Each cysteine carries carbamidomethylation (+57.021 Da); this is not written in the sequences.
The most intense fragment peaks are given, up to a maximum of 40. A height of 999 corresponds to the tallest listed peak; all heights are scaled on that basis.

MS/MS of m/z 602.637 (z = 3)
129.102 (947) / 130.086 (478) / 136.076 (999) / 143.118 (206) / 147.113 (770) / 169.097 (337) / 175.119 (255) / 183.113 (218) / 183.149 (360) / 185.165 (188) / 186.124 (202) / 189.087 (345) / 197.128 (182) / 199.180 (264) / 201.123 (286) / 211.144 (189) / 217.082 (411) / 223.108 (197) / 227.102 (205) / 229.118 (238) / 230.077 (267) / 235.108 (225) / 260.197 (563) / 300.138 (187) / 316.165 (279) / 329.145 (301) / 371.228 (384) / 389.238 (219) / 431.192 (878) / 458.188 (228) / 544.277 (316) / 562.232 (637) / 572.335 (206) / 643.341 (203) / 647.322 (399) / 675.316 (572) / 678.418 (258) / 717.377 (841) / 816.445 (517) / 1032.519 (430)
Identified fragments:
| m/z | ion |
|---|---|
| 147.11 | y1 |
| 260.20 | y2 |
| 389.24 | y3 |
| 717.38 | y6 |
| 816.45 | y7 |
| 1032.52 | y9 |
| 300.14 | b3 |
| 562.23 | b5 |
| 675.32 | b6 |
| 129.10 | y1-H2O |
| 130.09 | y1-NH3 |
| 371.23 | y3-H2O |
| 647.32 | a6 |
| 316.17 | internal-PAF |
| 329.15 | internal-VDN |
| 431.19 | internal-PAFD |
| 458.19 | internal-EVDN |
| 544.28 | internal-PAFDI |
| 643.34 | internal-PAFDIV |
Assignment: MPAFDIVSEVDNVELK 0.99
Mods: none; Elemental formula: C80H128N18O27S; Monoisotopic mass: 1804.8917 Da; Protein match: Nucleotide-binding protein VSAL_I1728 (VSAL_I1728, B6EN03); Location: 1-16; Precursor neutral mass: 1804.889 Da

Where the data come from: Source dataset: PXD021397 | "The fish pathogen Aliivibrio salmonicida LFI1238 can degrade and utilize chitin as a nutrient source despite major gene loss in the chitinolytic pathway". In terms of species, the sample is from Aliivibrio salmonicida LFI1238. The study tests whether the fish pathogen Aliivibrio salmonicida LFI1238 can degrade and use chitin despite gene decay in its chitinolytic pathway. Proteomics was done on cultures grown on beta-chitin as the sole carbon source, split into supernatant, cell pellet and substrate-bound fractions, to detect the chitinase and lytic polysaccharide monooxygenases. The sample: strain: LFI1238; medium: minimal medium with 1% beta-chitin as sole carbon source; time: mid-exponential phase. Proteolytic enzyme: trypsin. Precursors were fragmented using HCD; instrument: Q Exactive.